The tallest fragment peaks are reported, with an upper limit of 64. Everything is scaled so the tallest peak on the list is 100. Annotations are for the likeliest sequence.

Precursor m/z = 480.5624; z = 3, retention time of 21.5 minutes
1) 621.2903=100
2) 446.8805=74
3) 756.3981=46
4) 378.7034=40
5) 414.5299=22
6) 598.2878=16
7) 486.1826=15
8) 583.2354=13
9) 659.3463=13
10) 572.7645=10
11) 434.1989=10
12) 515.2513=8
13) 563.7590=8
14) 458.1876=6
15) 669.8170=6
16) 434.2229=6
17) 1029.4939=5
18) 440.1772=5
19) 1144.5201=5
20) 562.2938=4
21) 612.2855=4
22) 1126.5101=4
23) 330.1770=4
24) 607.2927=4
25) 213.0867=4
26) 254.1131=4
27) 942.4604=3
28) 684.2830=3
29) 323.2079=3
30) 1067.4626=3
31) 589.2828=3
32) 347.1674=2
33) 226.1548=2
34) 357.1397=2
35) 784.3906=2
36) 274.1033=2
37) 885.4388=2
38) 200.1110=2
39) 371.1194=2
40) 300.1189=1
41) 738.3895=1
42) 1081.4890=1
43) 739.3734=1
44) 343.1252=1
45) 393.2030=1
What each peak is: 621.2903: y12++ | 446.8805: y13+++ | 756.3981: y7 | 378.7034: y7++ | 414.5299: y12+++ | 486.1826: internal PS[+27.9949]SGE | 583.2354: internal PPS[+27.9949]SGE | 659.3463: y6 | 572.7645: y11++ | 434.1989: y4 | 515.2513: y10++ | 563.7590: y11-H2O++ | 669.8170: y13++ | 434.2229: y8-H2O++ | 1029.4939: y10 | 1144.5201: y11 | 562.2938: y5 | 612.2855: y12-H2O++ | 1126.5101: y11-H2O | 330.1770: y6++ | 213.0867: internal PS[+27.9949] | 942.4604: y9 | 684.2830: b7 | 323.2079: internal PPK | 347.1674: y3 | 226.1548: internal PK | 357.1397: internal PS[+27.9949]SG | 274.1033: internal SGE | 885.4388: y8 | 300.1189: internal PS[+27.9949]S | 738.3895: y7-H2O | 739.3734: y7-NH3
Match: TPPS[+27.9949]SGEPPKSGDR
Confidence: 90%
Runners-up: none close
Chemical formula: C59H94N18O24; Theoretical neutral mass: 1438.6688 Da; Cleavages seen: 11 of 13; Protein: Microtubule-associated protein tau (MAPT, P10636); Location: 498-511; Order not shown by the fragments: G12-R14

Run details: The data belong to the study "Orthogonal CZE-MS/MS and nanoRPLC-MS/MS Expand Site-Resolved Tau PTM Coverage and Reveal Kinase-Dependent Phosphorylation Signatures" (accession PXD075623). Sampled organism(s): Homo sapiens. Sample conditions: material: recombinant tau protein; treatment: GSK3β in vitro phosphorylation; tau isoform: 2N4R. Digest: trypsin. The instrument was Orbitrap Exploris 480, and the fragmentation method was HCD.